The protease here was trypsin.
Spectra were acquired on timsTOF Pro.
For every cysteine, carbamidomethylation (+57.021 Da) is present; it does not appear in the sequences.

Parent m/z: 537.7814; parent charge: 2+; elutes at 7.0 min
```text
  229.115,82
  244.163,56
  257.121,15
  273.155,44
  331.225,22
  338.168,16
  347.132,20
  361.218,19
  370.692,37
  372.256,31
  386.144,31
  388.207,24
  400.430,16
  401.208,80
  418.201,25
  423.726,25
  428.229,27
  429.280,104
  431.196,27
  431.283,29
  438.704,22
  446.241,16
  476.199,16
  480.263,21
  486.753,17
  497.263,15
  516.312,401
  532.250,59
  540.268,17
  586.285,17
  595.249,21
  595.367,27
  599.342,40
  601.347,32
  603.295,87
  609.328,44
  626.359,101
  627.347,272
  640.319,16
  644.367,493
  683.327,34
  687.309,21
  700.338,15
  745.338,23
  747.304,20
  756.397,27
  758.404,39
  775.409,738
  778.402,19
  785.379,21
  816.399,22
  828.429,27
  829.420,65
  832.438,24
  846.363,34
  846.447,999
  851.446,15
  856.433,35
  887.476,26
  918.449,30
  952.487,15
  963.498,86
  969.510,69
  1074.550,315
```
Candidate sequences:
1. DIAMQSGKPK - near certain
Modifications: none
Calculated monoisotopic mass: 1073.5539 Da
Bond coverage: 8 of 9
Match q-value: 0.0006
Order not fixed by the main ion series: P9-K10
Fragment ions:
mz,ion
229.115,b2
244.163,y2
273.155,SGK internal
372.256,y3
388.207,y7++
401.208,QSGK internal
423.726,y8++
429.280,y4
431.196,b4
480.263,y9++
516.312,y5
626.359,y6-H2O
627.347,y6-NH3
644.367,y6
775.409,y7
828.429,y8-H2O
829.420,y8-NH3
846.447,y8
1074.550,p